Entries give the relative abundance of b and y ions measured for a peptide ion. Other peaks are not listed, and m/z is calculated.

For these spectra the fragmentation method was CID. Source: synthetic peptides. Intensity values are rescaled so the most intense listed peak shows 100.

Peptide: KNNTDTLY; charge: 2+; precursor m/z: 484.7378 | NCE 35
peak(182.081, 41) (y1+);
peak(295.165, 5) (y2+);
peak(394.201, 7) (b7++);
peak(396.213, 3) (y3+);
peak(458.236, 3) (b4+);
peak(511.240, 2) (y4+);
peak(573.263, 5) (b5+);
peak(674.310, 11) (b6+);
peak(787.394, 100) (b7+)

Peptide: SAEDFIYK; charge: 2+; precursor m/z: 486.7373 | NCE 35
peak(147.113, 1) (y1+);
peak(159.076, 16) (b2+);
peak(288.119, 4) (b3+);
peak(310.176, 11) (y2+);
peak(403.146, 3) (b4+);
peak(407.703, 3) (y6++);
peak(423.260, 3) (y3+);
peak(443.221, 4) (y7++);
peak(550.214, 2) (b5+);
peak(570.329, 5) (y4+);
peak(663.298, 5) (b6+);
peak(685.356, 24) (y5+);
peak(814.398, 100) (y6+);
peak(826.362, 5) (b7+);
peak(885.435, 3) (y7+)

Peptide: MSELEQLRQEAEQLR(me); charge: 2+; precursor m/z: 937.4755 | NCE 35
peak(302.219, 4) (y2+);
peak(348.122, 6) (b3+);
peak(430.277, 48) (y3+);
peak(461.206, 4) (b4+);
peak(522.283, 3) (y8++);
peak(559.320, 12) (y4+);
peak(578.825, 8) (y9++);
peak(590.249, 5) (b5+);
peak(622.801, 3) (b10++);
peak(630.357, 80) (y5+);
peak(642.855, 95) (y10++);
peak(658.319, 7) (b11++);
peak(707.376, 8) (y11++);
peak(718.308, 7) (b6+);
peak(722.840, 7) (b12++);
peak(759.400, 28) (y6+);
peak(763.918, 100) (y12++);
peak(786.870, 9) (b13++);
peak(828.439, 20) (y13++);
peak(831.392, 9) (b7+);
peak(843.412, 8) (b14++);
peak(871.955, 14) (y14++);
peak(887.458, 53) (y7+);
peak(987.493, 36) (b8+);
peak(1043.559, 2) (y8+);
peak(1115.551, 17) (b9+);
peak(1156.643, 2) (y9+);
peak(1244.594, 80) (b10+);
peak(1284.702, 2) (y10+);
peak(1315.631, 23) (b11+);
peak(1444.674, 74) (b12+);
peak(1526.828, 1) (y12+);
peak(1572.732, 21) (b13+);
peak(1685.816, 46) (b14+)

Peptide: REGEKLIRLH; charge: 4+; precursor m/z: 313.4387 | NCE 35
peak(156.077, 22) (y1+);
peak(200.775, 1) (b5+++);
peak(213.135, 2) (y3++);
peak(236.611, 2) (b4++);
peak(260.513, 7) (y6+++);
peak(269.161, 9) (y2+);
peak(269.677, 21) (y4++);
peak(276.164, 2) (b7+++);
peak(286.151, 39) (b2+);
peak(300.659, 5) (b5++);
peak(303.527, 7) (y7+++);
peak(322.535, 100) (y8+++);
peak(326.219, 42) (y5++);
peak(328.198, 31) (b8+++);
peak(343.172, 21) (b3+);
peak(357.201, 23) (b6++);
peak(365.893, 12) (b9+++);
peak(390.266, 15) (y6++);
peak(413.743, 7) (b7++);
peak(425.262, 12) (y3+);
peak(454.787, 2) (y7++);
peak(472.215, 15) (b4+);
peak(483.298, 4) (y8++);
peak(491.793, 6) (b8++);
peak(538.346, 13) (y4+);
peak(547.819, 2) (y9++);
peak(600.310, 1) (b5+);
peak(651.430, 2) (y5+)

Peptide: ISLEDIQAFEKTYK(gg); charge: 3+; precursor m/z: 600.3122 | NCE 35
peak(201.123, 13) (b2+);
peak(261.156, 7) (y1+);
peak(327.184, 1) (y4++);
peak(391.706, 1) (y5++);
peak(443.250, 3) (b4+);
peak(465.240, 100) (y6++);
peak(500.759, 7) (y7++);
peak(525.267, 1) (y3+);
peak(558.277, 8) (b5+);
peak(564.788, 3) (y8++);
peak(621.330, 6) (y9++);
peak(653.362, 10) (y4+);
peak(671.361, 4) (b6+);
peak(678.843, 18) (y10++);
peak(688.359, 3) (b12++);
peak(743.365, 23) (y11++);
peak(769.891, 3) (b13++);
peak(782.404, 13) (y5+);
peak(799.420, 100) (b7+);
peak(843.423, 47) (y13++);
peak(870.457, 5) (b8+);
peak(929.473, 38) (y6+);
peak(1000.510, 8) (y7+);
peak(1017.525, 1) (b9+);
peak(1128.568, 3) (y8+)

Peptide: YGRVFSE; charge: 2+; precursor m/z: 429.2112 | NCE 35
peak(148.060, 36) (y1+);
peak(221.092, 4) (b2+);
peak(235.092, 69) (y2+);
peak(312.169, 3) (b5++);
peak(347.680, 1) (y6++);
peak(355.685, 21) (b6++);
peak(377.193, 12) (b3+);
peak(382.161, 12) (y3+);
peak(476.262, 22) (b4+);
peak(481.229, 3) (y4+);
peak(623.330, 100) (b5+);
peak(637.330, 8) (y5+);
peak(694.352, 19) (y6+);
peak(710.362, 68) (b6+)

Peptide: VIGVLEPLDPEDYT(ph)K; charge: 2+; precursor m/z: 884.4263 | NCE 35
peak(270.181, 4) (b3+);
peak(328.127, 1) (y2+);
peak(369.250, 13) (b4+);
peak(474.173, 1) (y7++);
peak(482.334, 7) (b5+);
peak(491.190, 2) (y3+);
peak(579.242, 4) (y9++);
peak(606.217, 3) (y4+);
peak(611.376, 26) (b6+);
peak(643.763, 2) (y10++);
peak(700.305, 3) (y11++);
peak(708.429, 3) (b7+);
peak(735.260, 3) (y5+);
peak(749.839, 57) (y12++);
peak(778.350, 11) (y13++);
peak(821.513, 9) (b8+);
peak(832.312, 35) (y6+);
peak(834.892, 35) (y14++);
peak(936.540, 13) (b9+);
peak(947.339, 9) (y7+);
peak(1060.423, 7) (y8+);
peak(1157.476, 100) (y9+);
peak(1162.635, 2) (b11+);
peak(1277.662, 2) (b12+);
peak(1286.519, 12) (y10+);
peak(1399.603, 26) (y11+);
peak(1440.726, 1) (b13+);
peak(1555.693, 7) (y13+)

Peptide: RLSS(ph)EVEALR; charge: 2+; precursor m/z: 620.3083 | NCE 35
peak(175.119, 5) (y1+);
peak(270.192, 42) (b2+);
peak(288.203, 22) (y2+);
peak(294.179, 1) (y5++);
peak(327.136, 2) (b5++);
peak(357.224, 21) (b3+);
peak(359.240, 100) (y3+);
peak(376.671, 3) (b6++);
peak(441.192, 4) (b7++);
peak(442.200, 5) (y7++);
peak(476.710, 5) (b8++);
peak(485.716, 4) (y8++);
peak(488.283, 60) (y4+);
peak(524.223, 8) (b4+);
peak(533.252, 8) (b9++);
peak(542.258, 15) (y9++);
peak(587.351, 80) (y5+);
peak(653.265, 9) (b5+);
peak(716.394, 93) (y6+);
peak(752.334, 28) (b6+);
peak(881.376, 60) (b7+);
peak(883.392, 24) (y7+);
peak(952.414, 18) (b8+);
peak(970.424, 21) (y8+);
peak(1065.498, 47) (b9+);
peak(1083.508, 9) (y9+)

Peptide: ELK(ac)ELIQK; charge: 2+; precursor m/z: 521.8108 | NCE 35
peak(147.113, 2) (y1+);
peak(243.134, 6) (b2+);
peak(275.171, 46) (y2+);
peak(328.187, 1) (b5++);
peak(388.255, 42) (y3+);
peak(400.747, 45) (y6++);
peak(413.239, 12) (b3+);
peak(457.289, 5) (y7++);
peak(501.340, 59) (y4+);
peak(542.282, 3) (b4+);
peak(630.382, 100) (y5+);
peak(655.366, 5) (b5+);
peak(768.450, 6) (b6+);
peak(800.488, 19) (y6+);
peak(896.509, 11) (b7+);
peak(913.572, 3) (y7+)

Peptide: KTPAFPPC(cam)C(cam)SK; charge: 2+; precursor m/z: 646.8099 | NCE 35
peak(230.150, 7) (b2+);
peak(234.145, 1) (y2+);
peak(374.659, 3) (y6++);
peak(394.175, 3) (y3+);
peak(398.240, 2) (b4+);
peak(448.194, 5) (y7++);
peak(483.712, 1) (y8++);
peak(532.239, 77) (y9++);
peak(545.308, 16) (b5+);
peak(554.206, 2) (y4+);
peak(573.757, 7) (b10++);
peak(582.762, 39) (y10++);
peak(651.259, 3) (y5+);
peak(748.312, 100) (y6+);
peak(895.380, 22) (y7+);
peak(899.444, 2) (b8+);
peak(966.417, 4) (y8+);
peak(1059.475, 2) (b9+);
peak(1063.470, 70) (y9+);
peak(1146.507, 5) (b10+);
peak(1164.518, 11) (y10+)

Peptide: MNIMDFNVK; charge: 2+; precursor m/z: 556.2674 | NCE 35
peak(246.181, 55) (y2+);
peak(359.175, 37) (b3+);
peak(360.224, 10) (y3+);
peak(377.184, 1) (y6++);
peak(433.726, 8) (y7++);
peak(490.215, 12) (b4+);
peak(507.293, 18) (y4+);
peak(605.242, 8) (b5+);
peak(622.320, 50) (y5+);
peak(752.311, 2) (b6+);
peak(753.360, 100) (y6+);
peak(866.444, 69) (y7+);
peak(965.422, 5) (b8+);
peak(980.487, 14) (y8+)

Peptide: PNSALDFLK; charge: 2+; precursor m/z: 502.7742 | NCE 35
peak(147.113, 6) (y1+);
peak(212.103, 39) (b2+);
peak(260.197, 8) (y2+);
peak(261.650, 3) (y4++);
peak(299.135, 10) (b3+);
peak(318.192, 4) (y5++);
peak(353.710, 5) (y6++);
peak(370.172, 9) (b4+);
peak(397.226, 4) (y7++);
peak(407.265, 59) (y3+);
peak(454.248, 5) (y8++);
peak(483.256, 91) (b5+);
peak(522.292, 25) (y4+);
peak(598.283, 49) (b6+);
peak(635.376, 42) (y5+);
peak(706.413, 28) (y6+);
peak(745.352, 9) (b7+);
peak(793.445, 100) (y7+);
peak(858.436, 8) (b8+);
peak(907.488, 30) (y8+)